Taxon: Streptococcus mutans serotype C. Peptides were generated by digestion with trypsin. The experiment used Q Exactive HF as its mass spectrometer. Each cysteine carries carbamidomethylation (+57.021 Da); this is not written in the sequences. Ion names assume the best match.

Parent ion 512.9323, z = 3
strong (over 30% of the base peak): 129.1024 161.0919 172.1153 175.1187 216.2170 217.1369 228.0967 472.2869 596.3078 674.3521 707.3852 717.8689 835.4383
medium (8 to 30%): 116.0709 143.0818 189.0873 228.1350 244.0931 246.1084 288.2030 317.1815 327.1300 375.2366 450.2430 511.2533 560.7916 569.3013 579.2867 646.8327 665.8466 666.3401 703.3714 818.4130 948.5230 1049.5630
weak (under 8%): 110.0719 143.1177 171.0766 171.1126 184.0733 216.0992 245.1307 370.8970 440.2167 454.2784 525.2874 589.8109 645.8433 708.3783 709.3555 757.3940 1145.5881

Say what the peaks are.
217.1369 -> a2, 175.1187 -> y1, 835.4383 -> y6, 707.3852 -> y5, 646.8327 -> y10++, 579.2867 -> y4, 948.5230 -> y7, 1049.5630 -> y8, 450.2430 -> y3, 818.4130 -> y6-NH3, 703.3714 -> y11++, 525.2874 -> y8++, 589.8109 -> y9++, 245.1307 -> b2

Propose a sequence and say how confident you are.
MLNETIQKEFQR
Est. probability: 0.99

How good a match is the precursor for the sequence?
Against the calculated m/z of 512.9328, the error is -1.0 ppm.